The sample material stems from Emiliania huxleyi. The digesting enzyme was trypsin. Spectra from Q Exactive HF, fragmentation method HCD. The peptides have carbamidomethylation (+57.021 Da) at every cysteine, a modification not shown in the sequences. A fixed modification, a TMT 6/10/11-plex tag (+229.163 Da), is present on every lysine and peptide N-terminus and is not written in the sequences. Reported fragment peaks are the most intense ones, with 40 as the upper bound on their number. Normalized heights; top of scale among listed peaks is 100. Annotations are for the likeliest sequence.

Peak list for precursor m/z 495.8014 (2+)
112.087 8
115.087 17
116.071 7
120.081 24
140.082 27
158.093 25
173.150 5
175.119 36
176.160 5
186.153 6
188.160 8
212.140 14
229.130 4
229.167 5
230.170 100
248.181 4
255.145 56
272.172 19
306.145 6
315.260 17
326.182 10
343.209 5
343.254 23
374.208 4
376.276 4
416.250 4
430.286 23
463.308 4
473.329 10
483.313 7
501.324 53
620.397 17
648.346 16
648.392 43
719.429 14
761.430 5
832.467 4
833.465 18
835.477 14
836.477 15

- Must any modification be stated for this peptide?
  None.

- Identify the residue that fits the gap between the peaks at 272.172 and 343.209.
  The step is 71.037; alanine (A) has residue mass 71.037 and matches it.

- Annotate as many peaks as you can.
  112.09,imm(R-NH3)
120.08,imm(F)
158.09,y1-NH3
175.12,y1
230.17,intact tag
255.15,y2-NH3
272.17,y2
306.15,int. SAF
315.26,a1
326.18,y3-NH3
343.21,y3
343.25,b1
430.29,b2
473.33,a3
483.31,b3-H2O
501.32,b3
620.40,a4
648.35,y6
648.39,b4
719.43,b5

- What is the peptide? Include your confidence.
  1. LSAFAPR (secure, 98%)

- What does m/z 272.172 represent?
  You are looking at y2 at m/z 272.172, which corresponds to the last 2 residues (PR), charge 1+.